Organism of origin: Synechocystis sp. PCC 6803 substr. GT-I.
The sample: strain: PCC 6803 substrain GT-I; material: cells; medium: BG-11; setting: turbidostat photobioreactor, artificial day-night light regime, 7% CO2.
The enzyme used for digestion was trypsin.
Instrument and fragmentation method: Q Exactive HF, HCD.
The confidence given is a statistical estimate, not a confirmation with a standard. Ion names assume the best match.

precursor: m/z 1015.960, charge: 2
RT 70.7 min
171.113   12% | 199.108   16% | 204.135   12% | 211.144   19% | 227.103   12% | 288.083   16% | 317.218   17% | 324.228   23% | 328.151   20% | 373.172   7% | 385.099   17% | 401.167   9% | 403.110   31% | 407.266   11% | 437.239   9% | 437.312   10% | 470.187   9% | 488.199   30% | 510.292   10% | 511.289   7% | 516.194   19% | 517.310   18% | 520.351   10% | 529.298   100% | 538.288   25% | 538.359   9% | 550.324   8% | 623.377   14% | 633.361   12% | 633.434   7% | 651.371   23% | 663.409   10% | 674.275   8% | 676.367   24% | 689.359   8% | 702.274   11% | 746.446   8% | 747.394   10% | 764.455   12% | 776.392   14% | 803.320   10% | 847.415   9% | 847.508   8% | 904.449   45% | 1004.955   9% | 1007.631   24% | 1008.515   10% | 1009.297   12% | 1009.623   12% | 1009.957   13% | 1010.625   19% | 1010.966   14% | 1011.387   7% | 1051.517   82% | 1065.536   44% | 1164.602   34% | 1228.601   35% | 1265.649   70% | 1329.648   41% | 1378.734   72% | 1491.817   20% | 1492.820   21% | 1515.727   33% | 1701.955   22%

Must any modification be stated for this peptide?
Yes, the peptide carries deamidation on N2.

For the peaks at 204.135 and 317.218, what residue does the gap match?
They sit 113.083 apart, and that matches leucine or isoleucine (L/I) (residue mass 113.084).

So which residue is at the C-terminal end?
It is lysine (K).

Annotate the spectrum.
204.135 y2, 317.218 y3, 529.298 y5, 676.367 y6, 1008.515 y10, 1065.536 y11, 1228.601 y12, 1329.648 y13, 1515.727 y14, 288.083 b3, 403.110 b4, 516.194 b5, 702.274 b6, 803.320 b7, 511.289 y5-H2O, 385.099 b4-H2O, 488.199 a5, 674.275 a6, 401.167 N[Deamidated]GDI internal

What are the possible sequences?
{"DN[Deamidated]GDIWTYGGGFAFPDLGK": "98%"}

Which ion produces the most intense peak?
For m/z 529.298, the assignment is y5: the last 5 residues (PDLGK), charge 1+.